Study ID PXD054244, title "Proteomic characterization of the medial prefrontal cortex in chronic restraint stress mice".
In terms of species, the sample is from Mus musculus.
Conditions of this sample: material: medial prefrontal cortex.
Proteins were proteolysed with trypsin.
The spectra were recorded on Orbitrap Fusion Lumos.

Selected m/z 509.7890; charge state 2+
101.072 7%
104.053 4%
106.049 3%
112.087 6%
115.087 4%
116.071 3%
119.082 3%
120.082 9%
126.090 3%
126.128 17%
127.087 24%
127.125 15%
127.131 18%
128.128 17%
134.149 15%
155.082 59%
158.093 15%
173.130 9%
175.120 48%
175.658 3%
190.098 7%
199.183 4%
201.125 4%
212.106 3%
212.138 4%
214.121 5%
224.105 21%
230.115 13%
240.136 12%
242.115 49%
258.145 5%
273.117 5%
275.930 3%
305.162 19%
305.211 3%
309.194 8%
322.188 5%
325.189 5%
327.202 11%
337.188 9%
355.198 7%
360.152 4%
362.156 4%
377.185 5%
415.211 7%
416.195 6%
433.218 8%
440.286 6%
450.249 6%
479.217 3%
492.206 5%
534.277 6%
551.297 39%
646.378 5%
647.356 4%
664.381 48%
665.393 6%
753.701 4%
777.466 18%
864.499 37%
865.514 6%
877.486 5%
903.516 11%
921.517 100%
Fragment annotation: 921.517: y8, 155.082: b2, 242.115: b3, 664.381: y5, 175.120: y1, 551.297: y4, 864.499: y7, 127.087: a2, 224.105: b3-H2O, 305.162: y2-NH3, 777.466: y6, 158.093: y1-NH3, 230.115: internal TQ, 240.136: internal GSL-H2O, 327.202: a4, 903.516: y8-H2O, 173.130: internal SL-CO, 337.188: b4-H2O, 120.082: imm(F), 433.218: y3-NH3, 101.072: imm(Q), 355.198: b4, 450.249: y3, 112.087: imm(R-NH3), 214.121: a3, 322.188: y2, 258.145: internal GSL, 377.185: internal TQF, 647.356: y5-NH3, 201.125: internal SL, 212.106: internal TQ-H2O
ID: PGSLLTQFR
Confidence: 0.99
Mods: none; Error: +2.7 ppm; Explained intensity: 74%; Bond coverage: 8 of 8; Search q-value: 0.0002; From protein: Amino acid transporter heavy chain SLC3A2 (Slc3a2, P10852); Organism: Mus musculus